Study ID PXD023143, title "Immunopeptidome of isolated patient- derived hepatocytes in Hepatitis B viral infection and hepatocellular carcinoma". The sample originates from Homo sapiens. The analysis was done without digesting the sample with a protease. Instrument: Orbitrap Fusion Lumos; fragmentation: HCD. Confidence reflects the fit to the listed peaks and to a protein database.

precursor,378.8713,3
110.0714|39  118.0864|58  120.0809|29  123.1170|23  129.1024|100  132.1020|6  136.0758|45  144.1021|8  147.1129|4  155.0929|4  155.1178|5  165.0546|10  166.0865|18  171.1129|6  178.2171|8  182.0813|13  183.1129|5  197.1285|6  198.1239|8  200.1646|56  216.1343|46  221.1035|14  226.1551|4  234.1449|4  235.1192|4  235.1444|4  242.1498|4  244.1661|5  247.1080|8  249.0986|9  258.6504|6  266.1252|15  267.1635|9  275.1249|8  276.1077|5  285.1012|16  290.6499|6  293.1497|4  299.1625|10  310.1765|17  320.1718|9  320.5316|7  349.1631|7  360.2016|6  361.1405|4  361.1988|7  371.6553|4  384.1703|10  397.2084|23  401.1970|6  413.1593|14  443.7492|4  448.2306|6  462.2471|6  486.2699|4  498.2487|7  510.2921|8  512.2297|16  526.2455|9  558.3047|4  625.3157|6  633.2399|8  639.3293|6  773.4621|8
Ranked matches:
1. VM[+15.9949]HQIISKY, probability 99%
Precursor error: +1.5 ppm | Intensity explained: 28% | Cleavages seen: 7 of 8 | Protein: Rho GTPase-activating protein 45 (ARHGAP45, Q92619) | Taxon: Homo sapiens | Residues whose order the peaks leave open: V1-M2
Assigned peaks: imm H 110.07; imm Y 136.08; y1 182.08; b2-CH4SO 183.11; b2 247.11; y2-NH3 293.15; y2 310.18; b3-CH4SO 320.17; b3 384.17; y3 397.21; int M[+15.9949]HQ 413.16; b4-CH4SO 448.23; y4 510.29; b4 512.23; int M[+15.9949]HQI 526.25; b5 625.32